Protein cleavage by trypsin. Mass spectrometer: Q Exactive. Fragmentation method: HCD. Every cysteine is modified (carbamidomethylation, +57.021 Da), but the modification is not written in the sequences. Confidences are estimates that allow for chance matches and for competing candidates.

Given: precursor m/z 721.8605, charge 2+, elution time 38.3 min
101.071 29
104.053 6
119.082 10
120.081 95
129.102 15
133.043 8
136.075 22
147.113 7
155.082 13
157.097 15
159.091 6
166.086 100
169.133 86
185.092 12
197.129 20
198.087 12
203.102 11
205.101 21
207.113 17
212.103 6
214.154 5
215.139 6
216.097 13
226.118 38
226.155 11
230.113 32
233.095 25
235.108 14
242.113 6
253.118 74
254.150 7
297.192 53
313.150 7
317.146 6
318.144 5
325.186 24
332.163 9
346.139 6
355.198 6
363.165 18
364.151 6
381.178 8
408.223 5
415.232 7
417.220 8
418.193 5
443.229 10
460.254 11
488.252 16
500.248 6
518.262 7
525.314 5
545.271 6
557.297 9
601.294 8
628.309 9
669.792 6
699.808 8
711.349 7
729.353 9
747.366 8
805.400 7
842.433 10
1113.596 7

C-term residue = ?
Phenylalanine (F)

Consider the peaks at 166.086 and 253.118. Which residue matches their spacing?
They sit 87.032 apart, and that matches serine (S) (residue mass 87.032).

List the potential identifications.
AGPVYGTTITTQSF
Posterior probability: 0.99

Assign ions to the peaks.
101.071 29 a2
104.053 6 ?
119.082 10 ?
120.081 95 imm. F
129.102 15 ?
133.043 8 ?
136.075 22 imm. Y
147.113 7 ?
155.082 13 GP internal
157.097 15 ?
159.091 6 ?
166.086 100 y1
169.133 86 PV-CO internal
185.092 12 TT-H2O internal
197.129 20 PV internal
198.087 12 QS-H2O internal
203.102 11 TT internal
205.101 21 ?
207.113 17 ?
212.103 6 TQ-H2O internal
214.154 5 ?
215.139 6 TI internal
216.097 13 QS internal
226.118 38 b3
226.155 11 ?
230.113 32 TQ internal
233.095 25 ?
235.108 14 y2-H2O
242.113 6 ?
253.118 74 y2
254.150 7 GPV internal
297.192 53 a4
313.150 7 ?
317.146 6 TQS internal
318.144 5 ?
325.186 24 b4
332.163 9 ?
346.139 6 ?
355.198 6 ?
363.165 18 y3-H2O
364.151 6 y3-NH3
381.178 8 y3
408.223 5 ?
415.232 7 ?
417.220 8 ?
418.193 5 TTQS internal
443.229 10 ?
460.254 11 a5
488.252 16 b5
500.248 6 ?
518.262 7 PVYGT internal
525.314 5 ?
545.271 6 b6
557.297 9 ?
601.294 8 ?
628.309 9 b7-H2O
669.792 6 ?
699.808 8 ?
711.349 7 ?
729.353 9 b8-H2O
747.366 8 b8
805.400 7 ?
842.433 10 b9-H2O
1113.596 7 ?

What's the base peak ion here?
The ion y1 accounts for m/z 166.086: the last residue (F), charge 1+.

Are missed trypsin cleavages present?
No.

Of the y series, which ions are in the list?
y1, y2 and y3.